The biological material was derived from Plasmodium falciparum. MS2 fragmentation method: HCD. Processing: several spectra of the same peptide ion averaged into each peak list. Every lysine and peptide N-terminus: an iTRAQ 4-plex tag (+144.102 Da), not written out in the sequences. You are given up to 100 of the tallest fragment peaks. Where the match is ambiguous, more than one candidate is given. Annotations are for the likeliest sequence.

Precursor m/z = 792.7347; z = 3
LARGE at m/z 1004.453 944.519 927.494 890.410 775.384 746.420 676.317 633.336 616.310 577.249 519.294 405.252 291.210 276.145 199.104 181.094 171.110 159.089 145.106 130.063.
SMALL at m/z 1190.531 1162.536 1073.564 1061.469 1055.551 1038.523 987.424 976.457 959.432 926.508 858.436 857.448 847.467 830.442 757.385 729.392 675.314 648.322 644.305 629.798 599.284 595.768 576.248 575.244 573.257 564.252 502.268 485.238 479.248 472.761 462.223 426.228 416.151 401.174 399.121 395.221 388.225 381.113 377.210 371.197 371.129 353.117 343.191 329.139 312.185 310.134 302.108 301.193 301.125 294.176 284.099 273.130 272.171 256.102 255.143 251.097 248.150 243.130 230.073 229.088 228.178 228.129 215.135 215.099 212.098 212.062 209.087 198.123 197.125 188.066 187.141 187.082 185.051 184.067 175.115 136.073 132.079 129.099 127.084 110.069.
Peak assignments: 291.210 y1 | 405.252 y2 | 519.294 y3 | 633.336 y4 | 746.420 y5 | 847.467 y6 | 944.519 y7 | 472.761 y7 2+ | 1073.564 y8 | 276.145 b1 | 462.223 b2 | 577.249 b3 | 676.317 b4 | 775.384 b5 | 890.410 b6 | 1004.453 b7 | 1190.531 b8 | 388.225 y2-NH3 | 502.268 y3-NH3 | 616.310 y4-NH3 | 729.392 y5-NH3 | 830.442 y6-NH3 | 926.508 y7-H2O | 927.494 y7-NH3 | 1055.551 y8-H2O | 987.424 b7-NH3 | 248.150 a1 | 648.322 a4 | 976.457 a7 | 1162.536 a8 | 171.110 internal PT-CO | 181.094 internal PT-H2O | 187.141 internal TI-CO | 197.125 internal TI-H2O | 199.104 internal PT | 215.099 internal DV | 215.135 internal TI | 228.129 internal IN | 229.088 internal NN | 230.073 internal DN | 243.130 internal LE | 273.130 internal NW-CO | 294.176 internal PTI-H2O | 301.125 internal NW | 302.108 internal WD | 312.185 internal PTI | 329.139 internal VDN | 401.174 internal WDV | 416.151 internal DNW | 426.228 internal PTIN | 159.089 imm. W | 145.106 tag ion
Best hit: MWDVVDNWLEPTINNNK (prob. 99%)
Elemental formula: C101[13C]6H162N26[15N]2O31S | Monoisotopic mass: 2375.1824 Da | Bond coverage: 16 of 16